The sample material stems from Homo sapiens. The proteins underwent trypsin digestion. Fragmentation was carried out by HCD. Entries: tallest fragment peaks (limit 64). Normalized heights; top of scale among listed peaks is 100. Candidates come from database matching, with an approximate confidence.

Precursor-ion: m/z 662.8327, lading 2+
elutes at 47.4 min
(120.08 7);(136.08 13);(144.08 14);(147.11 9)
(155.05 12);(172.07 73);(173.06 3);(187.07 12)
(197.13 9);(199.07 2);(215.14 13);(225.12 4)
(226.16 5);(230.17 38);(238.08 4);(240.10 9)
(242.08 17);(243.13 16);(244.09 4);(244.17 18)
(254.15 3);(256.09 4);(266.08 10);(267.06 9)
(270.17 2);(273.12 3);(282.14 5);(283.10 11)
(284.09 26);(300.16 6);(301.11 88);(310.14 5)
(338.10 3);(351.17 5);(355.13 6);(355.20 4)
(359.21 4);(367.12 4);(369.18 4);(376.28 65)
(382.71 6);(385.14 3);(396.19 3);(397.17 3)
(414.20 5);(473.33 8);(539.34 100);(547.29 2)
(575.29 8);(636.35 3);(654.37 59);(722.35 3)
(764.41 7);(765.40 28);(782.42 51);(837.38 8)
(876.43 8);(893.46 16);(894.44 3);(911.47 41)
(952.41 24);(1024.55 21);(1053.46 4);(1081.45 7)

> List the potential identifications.
NGELEQDYK[+229.1629] 99%

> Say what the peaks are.
136.08 → imm Y
144.08 → a2
155.05 → b2-NH3
172.07 → b2
187.07 → internal-GE
215.14 → internal-EL-CO
225.12 → internal-EL-H2O
230.17 → cleaved tag
243.13 → internal-EL
244.09 → internal-QD
273.12 → a3
282.14 → internal-GEL-H2O
283.10 → b3-H2O
284.09 → b3-NH3
300.16 → internal-GEL
301.11 → b3
376.28 → y1
382.71 → y4-H2O^2
396.19 → b4-H2O
397.17 → b4-NH3
414.20 → b4
539.34 → y2
636.35 → y3-H2O
654.37 → y3
764.41 → y4-H2O
765.40 → y4-NH3
782.42 → y4
893.46 → y5-H2O
894.44 → y5-NH3
911.47 → y5
1024.55 → y6